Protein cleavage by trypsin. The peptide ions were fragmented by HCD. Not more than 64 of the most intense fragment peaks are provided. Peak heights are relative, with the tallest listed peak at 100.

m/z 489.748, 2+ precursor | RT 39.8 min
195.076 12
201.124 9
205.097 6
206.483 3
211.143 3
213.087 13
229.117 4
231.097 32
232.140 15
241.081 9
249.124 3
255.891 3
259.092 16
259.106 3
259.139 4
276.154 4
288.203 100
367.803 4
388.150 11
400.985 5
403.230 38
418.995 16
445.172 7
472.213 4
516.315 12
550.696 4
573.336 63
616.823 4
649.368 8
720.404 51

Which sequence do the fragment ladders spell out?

Precursor m/z = 489.748, charge = 2+, neutral mass = 977.481 Da.

y ions read from the C-terminal end; the starting point is water plus a proton (19.018):
y2 288.203: +269.185 = a mass that would fit L/I + R
y3 403.230: +115.027 = D
y4 516.315: +113.085 = L/I
y5 573.336: +57.021 = G
y6 720.404: +147.068 = F
Step from the final y ion to the whole peptide (MH+): 258.08 = perhaps E + E

From these steps alone: <258.08>FGLD<269.185>. L is written for L/I.

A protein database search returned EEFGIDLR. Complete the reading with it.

- EE: calculated 258.085, observed 258.08
- LR: calculated 269.185, observed 269.185
Its calculated mass is 977.482 Da, and the precursor gives 977.481.

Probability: 0.99
Ion assignments: 201.124 (internal-ID-28); 205.097 (internal-FG); 229.117 (internal-ID); 231.097 (a2); 241.081 (b2-18); 259.092 (b2); 288.203 (y2); 388.150 (b3-18); 403.230 (y3); 445.172 (b4-18); 516.315 (y4); 573.336 (y5); 720.404 (y6)